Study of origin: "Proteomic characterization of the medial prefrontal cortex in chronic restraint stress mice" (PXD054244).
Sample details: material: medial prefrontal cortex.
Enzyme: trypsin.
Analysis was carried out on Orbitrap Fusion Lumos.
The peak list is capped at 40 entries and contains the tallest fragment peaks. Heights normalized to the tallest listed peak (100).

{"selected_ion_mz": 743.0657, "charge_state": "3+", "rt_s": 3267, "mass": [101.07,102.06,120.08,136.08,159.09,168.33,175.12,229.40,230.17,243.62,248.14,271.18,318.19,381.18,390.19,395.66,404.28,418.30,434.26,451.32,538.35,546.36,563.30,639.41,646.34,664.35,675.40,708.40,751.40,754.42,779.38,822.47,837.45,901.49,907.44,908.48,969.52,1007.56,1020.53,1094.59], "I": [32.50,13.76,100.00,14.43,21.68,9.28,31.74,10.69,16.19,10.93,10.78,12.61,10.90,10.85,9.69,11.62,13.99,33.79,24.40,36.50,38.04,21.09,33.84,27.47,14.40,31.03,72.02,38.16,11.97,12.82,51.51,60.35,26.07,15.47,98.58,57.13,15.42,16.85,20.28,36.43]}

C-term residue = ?
Arginine, symbol R.

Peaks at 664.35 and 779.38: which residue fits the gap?
They sit 115.03 apart, and that matches aspartate (D) (residue mass 115.03).

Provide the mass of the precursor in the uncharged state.
Neutral mass = 3 × (m/z − 1.00728) = 2226.175 Da.

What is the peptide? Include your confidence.
1. [+304.2071]-EETDQLLSVAEGSYLIR | 0.99

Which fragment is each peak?
imm. Q at 101.07, imm. E at 102.06, imm. Y at 136.08, y1 at 175.12, y2-NH3 at 271.18, b1 at 434.26, b2 at 563.30, b3-H2O at 646.34, b3 at 664.35, y6 at 708.40, b4 at 779.38, y7 at 837.45, b5 at 907.44, y8 at 908.48, y9 at 1007.56, b6 at 1020.53, y10 at 1094.59

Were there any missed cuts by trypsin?
The peptide contains none.